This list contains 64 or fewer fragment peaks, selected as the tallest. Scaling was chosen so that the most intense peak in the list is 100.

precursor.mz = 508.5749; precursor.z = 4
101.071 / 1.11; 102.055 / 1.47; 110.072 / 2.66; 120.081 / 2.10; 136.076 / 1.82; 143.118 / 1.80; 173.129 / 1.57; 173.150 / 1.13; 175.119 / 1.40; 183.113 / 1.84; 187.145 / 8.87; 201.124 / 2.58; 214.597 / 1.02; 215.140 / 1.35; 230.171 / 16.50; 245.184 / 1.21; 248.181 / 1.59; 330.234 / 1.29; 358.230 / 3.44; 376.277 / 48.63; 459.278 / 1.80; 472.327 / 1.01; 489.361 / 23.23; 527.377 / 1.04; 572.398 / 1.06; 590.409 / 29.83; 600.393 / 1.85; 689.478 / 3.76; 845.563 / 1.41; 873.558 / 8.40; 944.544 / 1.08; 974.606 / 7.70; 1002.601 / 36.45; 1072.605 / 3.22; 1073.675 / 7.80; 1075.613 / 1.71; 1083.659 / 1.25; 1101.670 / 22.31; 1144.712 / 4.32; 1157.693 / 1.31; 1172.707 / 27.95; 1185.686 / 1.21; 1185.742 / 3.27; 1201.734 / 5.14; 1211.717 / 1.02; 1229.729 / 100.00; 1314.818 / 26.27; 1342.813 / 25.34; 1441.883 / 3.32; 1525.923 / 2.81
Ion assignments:
* 1229.729 = b8
* 376.277 = y1
* 1002.601 = b5
* 590.409 = y3
* 1172.707 = b7
* 1314.818 = a9
* 1342.813 = b9
* 489.361 = y2
* 1101.670 = b6
* 230.171 = intact tag
* 187.145 = int. TL-CO
* 873.558 = b4
* 1073.675 = a6
* 974.606 = a5
* 1201.734 = a8
* 1144.712 = a7
* 689.478 = y4
* 358.230 = b1
* 1441.883 = b10
* 201.124 = int. VT
* 183.113 = int. VT-H2O
* 459.278 = b2
* 173.129 = int. VT-CO
* 102.055 = immonium E
* 845.563 = a4
* 215.140 = int. TL
* 330.234 = a1
* 1083.659 = b6-H2O
* 245.184 = y2^2
* 101.071 = immonium Q
* 572.398 = y3-H2O
* 1211.717 = b8-H2O
Matches:
- (tmt)-QTGK(tmt)EVAGLVTLK(tmt), probability 0.99
Modifications: a TMT 6/10/11-plex tag on the N-terminus, a TMT 6/10/11-plex tag on K4 and a TMT 6/10/11-plex tag on K13; Elemental formula: C83[13C]12H166N19[15N]3O25; Theoretical neutral mass: 2030.2708 Da; Precursor mass error: -0.2 ppm; Explained intensity: 93%; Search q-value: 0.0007; Source protein: Large ribosomal subunit protein uL11m (MRPL11, Q9Y3B7); Location: 103-115; Protein's organism: Homo sapiens; Neutral mass: 2030.270 Da; Order not shown by the fragments: G3-K4

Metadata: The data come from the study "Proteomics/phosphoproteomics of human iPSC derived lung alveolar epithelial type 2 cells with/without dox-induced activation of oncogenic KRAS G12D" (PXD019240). The sample was sourced from Homo sapiens. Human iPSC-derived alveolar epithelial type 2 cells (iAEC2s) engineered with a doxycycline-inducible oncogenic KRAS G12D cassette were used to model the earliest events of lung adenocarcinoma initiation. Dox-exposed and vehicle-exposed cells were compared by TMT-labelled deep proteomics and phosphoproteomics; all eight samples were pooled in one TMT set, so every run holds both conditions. Recorded for this sample: strain: iPSC line with NKX2-1 GFP and SFTPC tdTomato reporters; material: iPSC-derived alveolar epithelial type 2 cells; genotype: doxycycline-inducible KRAS G12D in AAVS1; extract: whole proteome; tmt mix: doxycycline vs vehicle. Proteolytic enzyme: trypsin. Instrument = Q Exactive HF-X. Fragment m/z values are singly charged equivalents where a charge could be assigned, and as recorded otherwise.